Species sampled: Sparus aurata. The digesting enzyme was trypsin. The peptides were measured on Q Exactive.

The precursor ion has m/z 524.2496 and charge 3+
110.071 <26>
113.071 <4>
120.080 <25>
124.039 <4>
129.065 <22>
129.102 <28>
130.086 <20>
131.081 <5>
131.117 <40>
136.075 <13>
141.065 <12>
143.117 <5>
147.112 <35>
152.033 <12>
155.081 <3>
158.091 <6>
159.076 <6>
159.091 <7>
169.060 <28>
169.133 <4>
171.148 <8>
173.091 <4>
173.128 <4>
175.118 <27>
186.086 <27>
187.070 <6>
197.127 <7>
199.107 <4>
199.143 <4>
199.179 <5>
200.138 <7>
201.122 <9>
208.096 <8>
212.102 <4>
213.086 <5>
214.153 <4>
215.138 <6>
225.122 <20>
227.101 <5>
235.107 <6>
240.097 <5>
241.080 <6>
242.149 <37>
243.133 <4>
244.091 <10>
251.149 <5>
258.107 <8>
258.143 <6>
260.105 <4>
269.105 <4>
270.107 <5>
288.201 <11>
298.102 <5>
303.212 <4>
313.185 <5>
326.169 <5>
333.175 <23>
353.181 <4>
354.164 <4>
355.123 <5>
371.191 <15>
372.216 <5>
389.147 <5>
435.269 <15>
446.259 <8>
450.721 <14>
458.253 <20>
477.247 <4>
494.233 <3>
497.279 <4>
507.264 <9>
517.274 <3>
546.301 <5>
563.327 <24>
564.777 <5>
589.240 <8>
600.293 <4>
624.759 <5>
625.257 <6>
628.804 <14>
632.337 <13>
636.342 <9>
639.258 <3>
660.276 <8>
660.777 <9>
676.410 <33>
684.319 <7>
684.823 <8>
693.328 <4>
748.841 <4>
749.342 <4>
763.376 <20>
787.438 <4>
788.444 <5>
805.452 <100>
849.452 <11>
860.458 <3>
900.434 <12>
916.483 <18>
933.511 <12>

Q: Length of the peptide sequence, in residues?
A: 14 residues long.

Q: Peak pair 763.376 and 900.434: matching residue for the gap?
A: Spacing 137.058 -> histidine (H), residue mass 137.059.

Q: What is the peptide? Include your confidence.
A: GQEGADLHMWIGEK (99%)

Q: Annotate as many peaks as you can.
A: 110.071 -> imm H, 129.102 -> y1-H2O, 130.086 -> y1-NH3, 147.112 -> y1, 158.091 -> a2, 159.091 -> imm W, 169.060 -> b2-NH3, 186.086 -> b2, 240.097 -> int EGA-H2O, 244.091 -> int GAD, 258.107 -> int EGA, 258.143 -> y2-H2O, 298.102 -> b3-NH3, 333.175 -> y3, 355.123 -> b4-NH3, 446.259 -> y4, 450.721 -> y7++, 507.264 -> y8++, 564.777 -> y9++, 600.293 -> y10++, 628.804 -> y11++, 632.337 -> y5, 684.319 -> y12-H2O++, 684.823 -> y12-H2O++ isotope, 693.328 -> y12++, 748.841 -> y13-NH3++, 749.342 -> y13-NH3++ isotope, 763.376 -> y6, 900.434 -> y7

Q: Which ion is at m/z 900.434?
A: Ion y7 is the peak at m/z 900.434: the last 7 residues (HMWIGEK), charge 1+.

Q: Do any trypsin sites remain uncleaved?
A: Zero.

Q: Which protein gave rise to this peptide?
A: Macrophage-capping protein (CAPG, A0A671VU84), residues 71 to 84.

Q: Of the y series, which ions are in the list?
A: y1, y3, y4, y5, y6, y7, y8, y9, y10, y11 and y12.